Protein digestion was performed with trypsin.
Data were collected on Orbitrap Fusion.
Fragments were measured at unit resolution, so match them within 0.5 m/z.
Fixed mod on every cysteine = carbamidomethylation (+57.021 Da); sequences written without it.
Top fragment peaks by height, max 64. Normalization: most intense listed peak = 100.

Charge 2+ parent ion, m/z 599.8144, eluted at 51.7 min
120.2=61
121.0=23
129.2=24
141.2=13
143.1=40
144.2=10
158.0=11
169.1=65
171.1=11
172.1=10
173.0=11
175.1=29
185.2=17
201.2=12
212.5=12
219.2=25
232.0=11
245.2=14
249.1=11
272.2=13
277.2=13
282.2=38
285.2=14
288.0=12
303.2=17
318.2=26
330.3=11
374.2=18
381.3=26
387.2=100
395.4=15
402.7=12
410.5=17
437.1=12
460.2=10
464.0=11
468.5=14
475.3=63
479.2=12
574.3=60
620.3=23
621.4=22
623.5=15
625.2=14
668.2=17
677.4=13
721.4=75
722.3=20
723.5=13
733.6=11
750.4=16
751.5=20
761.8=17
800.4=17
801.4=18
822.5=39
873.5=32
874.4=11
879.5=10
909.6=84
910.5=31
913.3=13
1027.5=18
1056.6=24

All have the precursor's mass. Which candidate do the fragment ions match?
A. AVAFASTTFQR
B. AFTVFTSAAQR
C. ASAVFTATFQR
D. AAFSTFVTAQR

It's D: AAFSTFVTAQR. Matched ions (b and y): 5 for A, 5 for B, 3 for C and 12 for D.

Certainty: 99%
Assigned peaks: 175.1 -> y1, 303.2 -> y2, 374.2 -> y3, 475.3 -> y4, 574.3 -> y5, 721.4 -> y6, 822.5 -> y7, 909.6 -> y8, 1056.6 -> y9, 143.1 -> b2, 625.2 -> b6, 285.2 -> y2-H2O, 272.2 -> b3-H2O, 460.2 -> b5-H2O, 120.2 -> immonium F, 722.3 -> y6 iso1, 910.5 -> y8 iso1